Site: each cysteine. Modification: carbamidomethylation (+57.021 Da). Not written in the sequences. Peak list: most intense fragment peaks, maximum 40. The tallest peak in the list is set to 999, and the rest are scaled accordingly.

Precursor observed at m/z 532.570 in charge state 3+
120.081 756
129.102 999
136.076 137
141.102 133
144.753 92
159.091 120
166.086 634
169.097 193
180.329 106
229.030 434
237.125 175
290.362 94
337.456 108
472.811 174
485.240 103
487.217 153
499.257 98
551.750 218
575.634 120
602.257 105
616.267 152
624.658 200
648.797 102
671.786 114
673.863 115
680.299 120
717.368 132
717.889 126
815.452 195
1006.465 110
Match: KRPAEDM(+15.99)EEEQAF
Confidence in the match: 90%
Calculated monoisotopic mass: 1594.6933 Da
Bonds covered: 5 of 12
Taxon: Homo sapiens
Assignments:
120.08: imm(F)
166.09: y1
237.13: y2
487.22: b8(2+)
551.75: b9(2+)
616.27: b10(2+)
671.79: b11-NH3(2+)
680.30: b11(2+)

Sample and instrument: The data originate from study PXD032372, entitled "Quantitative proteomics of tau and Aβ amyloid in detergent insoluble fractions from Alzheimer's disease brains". Material from Homo sapiens was analysed. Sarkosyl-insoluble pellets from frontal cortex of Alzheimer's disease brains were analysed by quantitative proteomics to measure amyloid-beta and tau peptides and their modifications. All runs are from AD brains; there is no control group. Sample conditions: material: frontal cortex; clinical group: Alzheimer's disease. The sample was digested using Lys-N. The spectra come from Orbitrap Eclipse, and fragmentation was by HCD.